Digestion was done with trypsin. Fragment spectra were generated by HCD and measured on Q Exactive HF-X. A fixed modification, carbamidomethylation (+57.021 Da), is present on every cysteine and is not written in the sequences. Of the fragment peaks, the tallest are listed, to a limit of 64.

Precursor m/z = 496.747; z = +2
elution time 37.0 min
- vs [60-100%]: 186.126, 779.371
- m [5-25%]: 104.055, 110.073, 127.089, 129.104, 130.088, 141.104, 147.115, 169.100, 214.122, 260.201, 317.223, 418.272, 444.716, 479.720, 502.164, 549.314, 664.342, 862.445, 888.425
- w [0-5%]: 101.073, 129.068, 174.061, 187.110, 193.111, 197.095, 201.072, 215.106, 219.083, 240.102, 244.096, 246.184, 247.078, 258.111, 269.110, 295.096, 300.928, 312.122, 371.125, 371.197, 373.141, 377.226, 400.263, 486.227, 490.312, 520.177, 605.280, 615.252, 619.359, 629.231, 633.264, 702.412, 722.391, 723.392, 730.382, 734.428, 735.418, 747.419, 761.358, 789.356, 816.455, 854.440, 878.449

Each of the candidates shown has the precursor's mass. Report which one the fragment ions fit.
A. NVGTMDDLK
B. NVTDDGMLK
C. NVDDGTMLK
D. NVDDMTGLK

NVDDMTGLK, labeled D.

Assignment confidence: high
Fragment annotation:
147.115  y1 +K
260.201  y2 +L
317.223  y3 +G
418.272  y4 +T
549.314  y5 +M
664.342  y6 +D
779.371  y7 +D
878.449  y8 +V
214.122  b2 +NV
129.104  y1-18
130.088  y1-17
400.263  y4-18
761.358  y7-18
197.095  b2-17
312.122  b3-17
186.126  a2
187.110  int. VD-28
215.106  int. VD
104.055  imm. M
Looks chimeric with: MDQEIMVK [z=2] - y2 246.184, b2 247.078, y3 377.226, y4 490.312, y5 619.359, y6 747.419, y7 862.445